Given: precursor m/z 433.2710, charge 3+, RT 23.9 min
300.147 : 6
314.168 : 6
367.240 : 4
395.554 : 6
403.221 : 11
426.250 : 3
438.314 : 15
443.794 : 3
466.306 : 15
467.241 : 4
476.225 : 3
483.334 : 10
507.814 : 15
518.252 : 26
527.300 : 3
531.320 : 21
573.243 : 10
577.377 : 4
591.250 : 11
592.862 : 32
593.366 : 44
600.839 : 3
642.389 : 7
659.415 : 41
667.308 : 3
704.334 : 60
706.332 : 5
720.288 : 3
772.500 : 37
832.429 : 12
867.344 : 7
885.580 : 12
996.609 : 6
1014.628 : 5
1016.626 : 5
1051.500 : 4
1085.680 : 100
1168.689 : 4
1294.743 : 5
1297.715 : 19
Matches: {"IVAEIIKKVER": "90%"}
Chemical formula: C59H108N16O16
Calculated monoisotopic mass: 1296.8129 Da
Error: -16.7 ppm
Share of listed intensity explained: 57%
From protein: Calcium-transporting ATPase type 2C member 1 (ATP2C1, P98194)
Protein's organism: Homo sapiens
Precursor neutral mass: 1296.791 Da
Annotation:
300.147 : 6 (unknown)
314.168 : 6 (internal AEI)
367.240 : 4 (unknown)
395.554 : 6 (unknown)
403.221 : 11 (y3)
426.250 : 3 (unknown)
438.314 : 15 (unknown)
443.794 : 3 (unknown)
466.306 : 15 (unknown)
467.241 : 4 (unknown)
476.225 : 3 (unknown)
483.334 : 10 (unknown)
507.814 : 15 (y8++)
518.252 : 26 (unknown)
527.300 : 3 (unknown)
531.320 : 21 (y4)
573.243 : 10 (unknown)
577.377 : 4 (unknown)
591.250 : 11 (unknown)
592.862 : 32 (y10++)
593.366 : 44 (y10++ isotope)
600.839 : 3 (unknown)
642.389 : 7 (y5-NH3)
659.415 : 41 (y5)
667.308 : 3 (unknown)
704.334 : 60 (unknown)
706.332 : 5 (unknown)
720.288 : 3 (unknown)
772.500 : 37 (y6)
832.429 : 12 (unknown)
867.344 : 7 (unknown)
885.580 : 12 (y7)
996.609 : 6 (y8-H2O)
1014.628 : 5 (y8)
1016.626 : 5 (unknown)
1051.500 : 4 (unknown)
1085.680 : 100 (y9)
1168.689 : 4 (unknown)
1294.743 : 5 (unknown)
1297.715 : 19 (unknown)

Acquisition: Sampled organism(s): Homo sapiens. Experimental condition: material: pleural effusion cells; clinical group: epithelioid malignant pleural mesothelioma; extract: HLA class I peptides (W6/32 immunoprecipitation). Enzyme: none (no digestion step). The data come from Bruker Daltonics timsTOF series.